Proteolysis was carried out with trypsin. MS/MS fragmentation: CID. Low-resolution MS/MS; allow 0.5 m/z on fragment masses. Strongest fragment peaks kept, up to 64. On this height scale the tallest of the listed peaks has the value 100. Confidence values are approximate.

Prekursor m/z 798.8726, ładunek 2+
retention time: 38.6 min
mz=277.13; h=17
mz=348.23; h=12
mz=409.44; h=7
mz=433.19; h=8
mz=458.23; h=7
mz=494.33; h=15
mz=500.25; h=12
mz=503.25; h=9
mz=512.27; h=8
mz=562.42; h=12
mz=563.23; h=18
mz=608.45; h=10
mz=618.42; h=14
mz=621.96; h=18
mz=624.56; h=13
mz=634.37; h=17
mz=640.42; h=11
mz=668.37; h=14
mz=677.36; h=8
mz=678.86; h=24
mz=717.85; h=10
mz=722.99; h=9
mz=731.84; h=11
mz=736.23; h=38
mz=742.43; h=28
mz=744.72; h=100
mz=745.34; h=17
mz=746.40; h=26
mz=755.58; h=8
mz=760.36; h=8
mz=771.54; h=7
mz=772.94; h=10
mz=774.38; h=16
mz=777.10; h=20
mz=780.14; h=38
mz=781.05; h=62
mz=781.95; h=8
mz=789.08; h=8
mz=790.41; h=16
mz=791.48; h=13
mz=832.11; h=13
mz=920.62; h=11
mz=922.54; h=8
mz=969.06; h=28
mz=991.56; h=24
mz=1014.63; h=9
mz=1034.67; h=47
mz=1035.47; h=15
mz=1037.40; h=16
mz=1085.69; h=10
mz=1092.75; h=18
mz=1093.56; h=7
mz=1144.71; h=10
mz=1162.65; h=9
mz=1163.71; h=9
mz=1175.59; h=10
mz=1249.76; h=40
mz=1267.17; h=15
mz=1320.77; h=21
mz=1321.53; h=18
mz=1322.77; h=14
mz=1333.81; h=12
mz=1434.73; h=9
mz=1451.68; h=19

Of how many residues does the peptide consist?
Residues: 14.

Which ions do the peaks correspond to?
1034.67 y9+ | 1249.76 y11+ | 742.43 y13++ | 1320.77 y12+ | 563.23 b5+ | 277.13 b2+ | 1035.47 y9+ M+1 | 348.23 b3+ | 920.62 y8+ | 1144.71 y10-H2O+ | 1162.65 y10+ | 1163.71 y10+ M+1 | 677.36 b6+

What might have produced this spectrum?
LYASQNEDDTEAIK (near certain, 99%)

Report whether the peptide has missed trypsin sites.
There are none.